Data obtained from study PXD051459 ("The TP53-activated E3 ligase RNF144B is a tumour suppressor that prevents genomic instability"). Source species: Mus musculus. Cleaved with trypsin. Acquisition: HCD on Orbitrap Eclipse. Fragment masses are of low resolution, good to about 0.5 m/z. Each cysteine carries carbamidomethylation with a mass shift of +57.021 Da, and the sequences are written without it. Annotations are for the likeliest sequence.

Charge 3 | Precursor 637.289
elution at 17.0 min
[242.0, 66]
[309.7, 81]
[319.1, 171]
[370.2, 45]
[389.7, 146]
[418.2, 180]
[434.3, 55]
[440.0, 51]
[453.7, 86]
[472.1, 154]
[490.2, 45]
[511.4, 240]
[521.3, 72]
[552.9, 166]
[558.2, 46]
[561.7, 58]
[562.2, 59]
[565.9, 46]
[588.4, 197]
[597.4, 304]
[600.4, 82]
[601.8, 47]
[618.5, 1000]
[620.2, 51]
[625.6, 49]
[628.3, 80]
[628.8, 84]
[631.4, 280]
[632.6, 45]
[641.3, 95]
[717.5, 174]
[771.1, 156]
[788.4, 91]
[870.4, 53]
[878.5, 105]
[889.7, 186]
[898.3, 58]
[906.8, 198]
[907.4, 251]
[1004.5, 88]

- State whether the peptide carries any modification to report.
  No reportable modification.

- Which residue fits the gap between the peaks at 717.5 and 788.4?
  A gap of 70.9 fits alanine (A), residue mass 71.0.

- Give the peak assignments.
  y3 +GDK (319.1), y4 +D (434.3), y5 +S (521.3), y6 +P (618.5), y6^2 (309.7), y7 +V (717.5), y8 +A (788.4), y9 +T (889.7), y10 +D (1004.5), y16^2 (771.1), y18^2 +SQ (878.5), y19^2 +G (907.4), b3 +PGS (242.0), b4 +Q (370.2), b7 +AAE (641.3), b8^2 +H (389.7), b10^2 +GA (453.7), b11^2 +D (511.4), b13^2 +TA (597.4), y6-H2O (600.4), b12-H2O^2 (552.9), b13-H2O^2 (588.4), b9^2 or y13-H2O^3 (418.2), p-H2O^3 (631.4)

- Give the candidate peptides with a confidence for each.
  PGSQAAEHGADTAVPSDGDK 0.99